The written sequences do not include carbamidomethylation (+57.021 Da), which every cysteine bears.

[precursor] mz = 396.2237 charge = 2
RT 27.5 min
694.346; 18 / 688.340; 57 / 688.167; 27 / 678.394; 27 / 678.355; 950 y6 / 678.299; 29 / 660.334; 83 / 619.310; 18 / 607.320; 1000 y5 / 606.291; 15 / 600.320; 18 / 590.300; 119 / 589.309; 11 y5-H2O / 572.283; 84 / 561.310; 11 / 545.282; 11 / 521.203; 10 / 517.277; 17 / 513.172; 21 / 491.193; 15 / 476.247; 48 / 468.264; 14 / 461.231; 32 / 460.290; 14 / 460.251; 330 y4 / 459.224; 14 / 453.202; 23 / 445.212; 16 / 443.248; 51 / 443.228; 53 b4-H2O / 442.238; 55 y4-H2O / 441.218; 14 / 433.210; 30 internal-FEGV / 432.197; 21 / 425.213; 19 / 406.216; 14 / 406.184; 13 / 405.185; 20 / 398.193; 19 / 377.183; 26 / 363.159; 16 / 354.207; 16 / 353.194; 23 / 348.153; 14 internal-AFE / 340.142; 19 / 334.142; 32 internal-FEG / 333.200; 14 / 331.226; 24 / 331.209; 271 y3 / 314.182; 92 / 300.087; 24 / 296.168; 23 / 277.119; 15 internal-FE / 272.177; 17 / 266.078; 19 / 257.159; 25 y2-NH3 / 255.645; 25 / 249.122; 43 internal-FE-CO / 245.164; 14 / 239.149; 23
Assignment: IAFEGVR
ID confidence: confident, 99%
Formula: C36H58N10O10; Precursor mass error: -1.1 ppm; Protein: Type I secretion outer membrane protein rsaFb (rsaFb, A0A0H3C7S5); Location: 377-383; Measured neutral mass: 790.433 Da; Order not shown by the fragments: G5-R7

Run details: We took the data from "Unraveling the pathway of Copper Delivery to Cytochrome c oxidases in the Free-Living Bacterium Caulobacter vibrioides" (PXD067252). Species: Caulobacter vibrioides NA1000. The sample: strain: NA1000; material: whole cells. Protease used: trypsin. Instrument of acquisition: timsTOF Pro.